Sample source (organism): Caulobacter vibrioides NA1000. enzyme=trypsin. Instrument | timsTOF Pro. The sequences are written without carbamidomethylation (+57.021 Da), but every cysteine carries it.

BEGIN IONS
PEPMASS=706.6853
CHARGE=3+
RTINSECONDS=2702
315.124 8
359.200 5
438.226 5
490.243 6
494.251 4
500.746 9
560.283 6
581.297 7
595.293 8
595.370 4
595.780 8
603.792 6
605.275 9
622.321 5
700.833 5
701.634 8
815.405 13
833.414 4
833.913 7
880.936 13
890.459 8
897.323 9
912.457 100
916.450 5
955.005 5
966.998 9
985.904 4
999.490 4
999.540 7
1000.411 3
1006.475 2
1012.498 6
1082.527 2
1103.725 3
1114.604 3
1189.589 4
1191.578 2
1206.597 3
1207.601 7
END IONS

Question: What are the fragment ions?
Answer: 359.200 y3 +SPR, 490.243 y4 +M, 605.275 y5 +D, 815.405 y7 +PL, 912.457 y8 +P, 999.490 y9 +S, 622.321 y11++ +ML, 966.998 y17++, 315.124 b3 +NAE, 438.226 b8++, 1006.475 b9 +M, 560.283 b10++ +L, 1206.597 b11 +S, 603.792 b11++, 1189.589 b11-NH3, 595.293 b11-NH3++

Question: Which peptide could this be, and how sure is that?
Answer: NAENPHVLMLSPPLDMSPR
Match confidence: near certain

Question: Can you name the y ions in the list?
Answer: y3, y4, y5, y7, y8, y9, y11 and y17.

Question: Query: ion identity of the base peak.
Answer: m/z 912.457 is labelled y8, which refers to the last 8 residues (PPLDMSPR), charge 1+.

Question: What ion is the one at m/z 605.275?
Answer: m/z 605.275 is identified as y5, representing the last 5 residues (DMSPR), charge 1+.

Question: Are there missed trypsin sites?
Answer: No missed sites.